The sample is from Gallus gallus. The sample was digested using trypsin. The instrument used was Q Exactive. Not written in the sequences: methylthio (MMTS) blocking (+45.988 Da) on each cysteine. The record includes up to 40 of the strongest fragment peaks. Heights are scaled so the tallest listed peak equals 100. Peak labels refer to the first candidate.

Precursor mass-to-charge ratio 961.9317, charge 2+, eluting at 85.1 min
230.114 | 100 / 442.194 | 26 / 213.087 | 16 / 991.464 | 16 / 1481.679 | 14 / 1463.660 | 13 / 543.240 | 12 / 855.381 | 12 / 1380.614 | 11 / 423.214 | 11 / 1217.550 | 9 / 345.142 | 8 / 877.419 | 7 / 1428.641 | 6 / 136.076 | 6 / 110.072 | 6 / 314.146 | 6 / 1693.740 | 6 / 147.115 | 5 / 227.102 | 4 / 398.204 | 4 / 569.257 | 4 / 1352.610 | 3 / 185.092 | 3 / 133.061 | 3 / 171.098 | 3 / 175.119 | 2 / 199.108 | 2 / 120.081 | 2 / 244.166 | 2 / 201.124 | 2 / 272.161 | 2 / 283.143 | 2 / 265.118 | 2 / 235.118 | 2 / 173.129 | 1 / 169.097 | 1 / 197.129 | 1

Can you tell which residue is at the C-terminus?
N = asparagine.

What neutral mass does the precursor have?
1921.849 Da = 2 × (m/z − 1.00728).

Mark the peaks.
y1 133.061
y2 230.114
y3 345.142
y4 442.194
y5 543.240
b3 423.214
b7 877.419
b8 991.464
b10 1217.550
b11 1380.614
b12 1481.679
b14 1693.740
y2-NH3 213.087
b12-H2O 1463.660
int TP 199.108
int PE 227.102
int HP 235.118
int YT 265.118
int PEIDN 569.257
Imm-H 110.072
Imm-Y 136.076

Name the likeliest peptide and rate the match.
WVHPEIDNPEYTPDPN (confident)

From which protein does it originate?
Calreticulin (CALR, A0A8V0X980), residues 294 to 309 (not unique: other genes encoding it, 1).

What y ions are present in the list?
y1, y2, y3, y4 and y5.